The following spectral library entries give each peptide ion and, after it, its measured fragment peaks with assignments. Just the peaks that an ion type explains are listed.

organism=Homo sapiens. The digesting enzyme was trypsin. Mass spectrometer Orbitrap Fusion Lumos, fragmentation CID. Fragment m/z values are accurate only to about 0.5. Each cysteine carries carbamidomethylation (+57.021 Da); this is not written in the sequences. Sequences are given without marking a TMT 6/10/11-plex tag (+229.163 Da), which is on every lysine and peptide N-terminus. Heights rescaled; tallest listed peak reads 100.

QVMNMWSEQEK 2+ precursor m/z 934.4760
- m/z 330.26 | int 10 | label a(1)
- m/z 358.24 | int 38 | label b(1)
- m/z 376.36 | int 31 | label y(1)
- m/z 457.33 | int 36 | label b(2)
- m/z 505.40 | int 14 | label y(2)
- m/z 588.38 | int 42 | label b(3)
- m/z 616.39 | int 7 | label y(3)-NH3
- m/z 633.42 | int 42 | label y(3)
- m/z 634.40 | int 7 | label y(3) M+1
- m/z 702.48 | int 61 | label b(4)
- m/z 762.41 | int 16 | label y(4)
- m/z 805.55 | int 17 | label a(5)
- m/z 833.46 | int 63 | label b(5)
- m/z 834.44 | int 9 | label b(5) M+1
- m/z 849.49 | int 62 | label y(5)
- m/z 925.93 | int 100 | label parent-H2O 2+
- m/z 1019.61 | int 39 | label b(6)
- m/z 1020.55 | int 9 | label b(6) M+1
- m/z 1035.65 | int 90 | label y(6)
- m/z 1078.54 | int 8 | label a(7)
- m/z 1106.58 | int 18 | label b(7)
- m/z 1166.66 | int 49 | label y(7)
- m/z 1217.75 | int 7 | label b(8)-H2O
- m/z 1235.61 | int 32 | label b(8)
- m/z 1280.67 | int 64 | label y(8)
- m/z 1363.72 | int 29 | label b(9)
- m/z 1364.68 | int 7 | label b(9) M+1
- m/z 1393.77 | int 8 | label y(9)-H2O
- m/z 1411.77 | int 76 | label y(9)
- m/z 1412.70 | int 7 | label y(9) M+1
- m/z 1492.77 | int 55 | label b(10)
- m/z 1510.85 | int 77 | label y(10)
Estimated probability: 99%

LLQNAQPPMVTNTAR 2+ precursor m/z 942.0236
- m/z 315.27 | int 3 | label a(1)
- m/z 343.33 | int 10 | label b(1)
- m/z 456.43 | int 11 | label b(2)
- m/z 461.27 | int 2 | label y(4)
- m/z 556.40 | int 2 | label a(3)
- m/z 562.38 | int 3 | label y(5)
- m/z 584.48 | int 9 | label b(3)
- m/z 661.48 | int 4 | label y(6)
- m/z 670.48 | int 2 | label a(4)
- m/z 698.47 | int 17 | label b(4)
- m/z 741.54 | int 5 | label a(5)
- m/z 769.51 | int 18 | label b(5)
- m/z 869.59 | int 12 | label a(6)
- m/z 880.53 | int 7 | label b(6)-NH3
- m/z 889.54 | int 6 | label y(8)
- m/z 897.65 | int 95 | label b(6)
- m/z 969.48 | int 7 | label y(9)-NH3
- m/z 986.60 | int 100 | label y(9)
- m/z 987.53 | int 8 | label y(9) M+1
- m/z 1097.66 | int 5 | label y(10)-NH3
- m/z 1114.62 | int 16 | label y(10)
- m/z 1185.77 | int 16 | label y(11)
- m/z 1222.79 | int 4 | label b(9)
- m/z 1282.71 | int 3 | label y(12)-NH3
- m/z 1299.70 | int 17 | label y(12)
- m/z 1321.81 | int 7 | label b(10)
- m/z 1410.73 | int 5 | label y(13)-NH3
- m/z 1427.80 | int 19 | label y(13)
- m/z 1428.79 | int 2 | label y(13) M+1
- m/z 1540.90 | int 18 | label y(14)
- m/z 1708.89 | int 3 | label b(14)
Estimated probability: 99%

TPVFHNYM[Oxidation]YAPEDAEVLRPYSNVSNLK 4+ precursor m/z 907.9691
- m/z 376.28 | int 7 | label y(1)
- m/z 406.37 | int 8 | label b(5) 2+
- m/z 463.42 | int 31 | label b(6) 2+
- m/z 527.40 | int 8 | label b(3)
- m/z 544.97 | int 30 | label b(7) 2+
- m/z 586.48 | int 15 | label y(3)-NH3
- m/z 618.54 | int 40 | label b(8) 2+
- m/z 674.48 | int 19 | label b(4)
- m/z 675.46 | int 7 | label b(4) M+1
- m/z 690.53 | int 11 | label y(4)
- m/z 699.90 | int 32 | label b(9) 2+
- m/z 735.65 | int 49 | label b(10) 2+
- m/z 811.49 | int 15 | label b(5)
- m/z 812.53 | int 6 | label b(5) M+1
- m/z 880.50 | int 34 | label b(20) 3+
- m/z 925.57 | int 6 | label b(6)
- m/z 967.76 | int 14 | label y(15) 2+
- m/z 1032.29 | int 5 | label y(16) 2+
- m/z 1080.61 | int 100 | label y(17) 2+
- m/z 1116.46 | int 68 | label y(18) 2+
- m/z 1198.00 | int 54 | label y(19) 2+
- m/z 1250.87 | int 5 | label y(9)
- m/z 1271.49 | int 21 | label y(20) 2+
- m/z 1353.07 | int 25 | label y(21) 2+
Estimated probability: 99%

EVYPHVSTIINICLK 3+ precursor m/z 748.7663
- m/z 376.29 | int 16 | label y(1)
- m/z 428.42 | int 27 | label b(5) 2+
- m/z 477.99 | int 25 | label b(6) 2+
- m/z 489.46 | int 23 | label y(2)
- m/z 490.43 | int 6 | label y(2) M+1
- m/z 521.65 | int 15 | label b(7) 2+
- m/z 563.13 | int 81 | label b(8)-H2O 2+
- m/z 572.14 | int 32 | label b(8) 2+
- m/z 619.64 | int 98 | label b(9)-H2O 2+
- m/z 621.39 | int 11 | label b(3)
- m/z 628.62 | int 39 | label b(9) 2+
- m/z 649.46 | int 69 | label y(3)
- m/z 650.42 | int 30 | label y(3) M+1
- m/z 685.29 | int 100 | label b(10) 2+
- m/z 733.08 | int 5 | label b(11)-H2O 2+
- m/z 742.26 | int 11 | label b(11) 2+
- m/z 762.57 | int 22 | label y(4)
- m/z 763.54 | int 10 | label y(4) M+1
- m/z 855.54 | int 8 | label b(5)
- m/z 856.50 | int 4 | label b(5) M+1
- m/z 876.62 | int 54 | label y(5)
- m/z 877.55 | int 29 | label y(5) M+1
- m/z 878.95 | int 32 | label b(13) 2+
- m/z 954.60 | int 5 | label b(6)
- m/z 972.60 | int 8 | label y(6)-NH3
- m/z 989.71 | int 41 | label y(6)
- m/z 990.71 | int 32 | label y(6) M+1
- m/z 1102.80 | int 8 | label y(7)
- m/z 1103.76 | int 6 | label y(7) M+1
- m/z 1203.75 | int 4 | label y(8)
- m/z 1290.82 | int 6 | label y(9)
Estimated probability: 99%

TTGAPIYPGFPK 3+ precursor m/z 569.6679
- m/z 376.33 | int 4 | label y(1)
- m/z 385.80 | int 5 | label b(6) 2+
- m/z 387.81 | int 100 | label y(5) 2+
- m/z 467.33 | int 24 | label b(7) 2+
- m/z 469.32 | int 12 | label y(6) 2+
- m/z 473.42 | int 64 | label y(2)
- m/z 474.47 | int 12 | label y(2) M+1
- m/z 544.30 | int 10 | label b(9) 2+
- m/z 617.99 | int 52 | label b(10) 2+
- m/z 620.37 | int 5 | label y(3)
- m/z 677.49 | int 4 | label y(4)
- m/z 770.47 | int 19 | label b(6)
- m/z 774.54 | int 21 | label y(5)
- m/z 775.61 | int 3 | label y(5) M+1
- m/z 933.60 | int 52 | label b(7)
- m/z 934.60 | int 7 | label b(7) M+1
- m/z 1087.66 | int 3 | label b(9)
Estimated probability: 99%